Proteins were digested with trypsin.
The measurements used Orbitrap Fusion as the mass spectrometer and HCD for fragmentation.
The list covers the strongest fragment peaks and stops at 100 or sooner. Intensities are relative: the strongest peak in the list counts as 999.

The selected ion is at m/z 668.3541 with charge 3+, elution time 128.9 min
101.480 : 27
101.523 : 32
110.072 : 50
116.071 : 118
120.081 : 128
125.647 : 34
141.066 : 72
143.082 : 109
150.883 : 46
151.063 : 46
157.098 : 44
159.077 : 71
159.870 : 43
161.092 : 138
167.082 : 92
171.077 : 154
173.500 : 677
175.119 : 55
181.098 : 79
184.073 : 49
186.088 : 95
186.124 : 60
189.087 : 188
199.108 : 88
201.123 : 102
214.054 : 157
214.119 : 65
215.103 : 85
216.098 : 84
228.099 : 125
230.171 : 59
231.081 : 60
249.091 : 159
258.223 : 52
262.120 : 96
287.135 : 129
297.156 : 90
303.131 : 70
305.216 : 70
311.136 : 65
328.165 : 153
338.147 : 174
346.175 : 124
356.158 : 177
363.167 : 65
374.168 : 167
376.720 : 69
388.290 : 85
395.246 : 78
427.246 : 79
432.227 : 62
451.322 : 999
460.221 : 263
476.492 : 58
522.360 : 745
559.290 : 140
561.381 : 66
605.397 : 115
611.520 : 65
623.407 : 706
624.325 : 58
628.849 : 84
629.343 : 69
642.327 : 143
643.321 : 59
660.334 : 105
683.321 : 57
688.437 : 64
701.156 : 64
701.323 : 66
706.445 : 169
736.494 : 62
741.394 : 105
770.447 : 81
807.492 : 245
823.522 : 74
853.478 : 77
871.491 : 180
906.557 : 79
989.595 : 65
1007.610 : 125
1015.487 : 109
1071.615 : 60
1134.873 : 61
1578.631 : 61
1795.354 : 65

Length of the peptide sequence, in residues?
Residue count: 17.

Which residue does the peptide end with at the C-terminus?
Lysine, K.

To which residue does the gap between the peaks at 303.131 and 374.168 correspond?
The gap is 71.037, which matches alanine (A), residue mass 71.037.

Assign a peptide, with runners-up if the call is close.
  STGGAPTFNVTVTM(+15.99)TAK(+304.21) (secure, 99%)

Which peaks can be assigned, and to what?
451.322 → y1
522.360 → y2
623.407 → y3
460.221 → internal PTFN
807.492 → y5-CH4SO
189.087 → b2
871.491 → y5
356.158 → b5-H2O
706.445 → y4-CH4SO
374.168 → b5
249.091 → internal TM(+15.99)
171.077 → b2-H2O
559.290 → internal PTFNV
161.092 → a2
287.135 → internal TGGA
120.081 → immonium F
228.099 → b3-H2O
1007.610 → y7-CH4SO
346.175 → a5
605.397 → y3-H2O
1015.487 → b11-H2O
660.334 → internal PTFNVT
201.123 → internal VT
262.120 → internal FN
186.088 → internal GGA
199.108 → internal PT
216.098 → internal TGG
770.447 → y4
906.557 → y6-CH4SO
181.098 → internal PT-H2O
427.246 → y5-H2O²⁺
853.478 → y5-H2O
141.066 → internal TG-H2O
159.077 → internal TG
305.216 → intact tag
303.131 → b4
376.720 → y4-H2O²⁺
701.323 → b8-H2O
214.119 → internal NV
363.167 → internal TFN
231.081 → internal TM(+15.99)-H2O
186.124 → internal NV-CO
1071.615 → y7

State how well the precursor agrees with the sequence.
With a calculated m/z of 668.3528, the error comes to +1.9 ppm.

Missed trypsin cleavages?
None were missed.